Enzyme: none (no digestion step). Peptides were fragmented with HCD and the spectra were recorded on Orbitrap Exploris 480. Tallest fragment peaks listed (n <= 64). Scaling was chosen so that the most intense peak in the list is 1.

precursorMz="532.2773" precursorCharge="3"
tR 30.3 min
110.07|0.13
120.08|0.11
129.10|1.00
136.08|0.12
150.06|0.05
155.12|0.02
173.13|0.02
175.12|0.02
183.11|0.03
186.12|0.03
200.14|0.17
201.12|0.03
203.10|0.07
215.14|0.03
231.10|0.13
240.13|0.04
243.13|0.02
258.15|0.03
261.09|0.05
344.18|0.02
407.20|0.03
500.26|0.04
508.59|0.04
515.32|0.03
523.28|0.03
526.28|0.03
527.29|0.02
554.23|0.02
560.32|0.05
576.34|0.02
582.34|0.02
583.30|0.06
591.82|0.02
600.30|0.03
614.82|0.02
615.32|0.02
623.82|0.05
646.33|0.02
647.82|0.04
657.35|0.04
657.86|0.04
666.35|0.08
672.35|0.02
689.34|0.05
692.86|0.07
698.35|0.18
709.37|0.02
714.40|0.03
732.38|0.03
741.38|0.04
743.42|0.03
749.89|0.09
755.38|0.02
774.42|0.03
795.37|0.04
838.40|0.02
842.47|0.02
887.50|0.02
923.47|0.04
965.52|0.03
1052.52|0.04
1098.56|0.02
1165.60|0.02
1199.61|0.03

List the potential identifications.
AKTEIEKLQM[Oxidation]KEM
How sure: confident, 99%

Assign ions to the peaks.
150.06 [y1+]; 183.11 [b2-NH3+]; 200.14 [b2+]; 261.09 [y2-H2O+]; 344.18 [int(TEI)]; 407.20 [y3+]; 526.28 [parent-H2O+++]; 554.23 [y4+]; 583.30 [y9++]; 647.82 [y10++]; 666.35 [y11-CH4SO++]; 689.34 [y11-H2O++]; 698.35 [y11++]; 795.37 [y6+]; 923.47 [y7+]; 1052.52 [y8+]; 1165.60 [y9+]

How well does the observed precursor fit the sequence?
We calculate m/z 532.2775, so the error is -0.3 ppm.

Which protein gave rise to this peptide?
Proteasome subunit alpha type-3 (PSMA3, P25788, Homo sapiens), residues 173 to 185.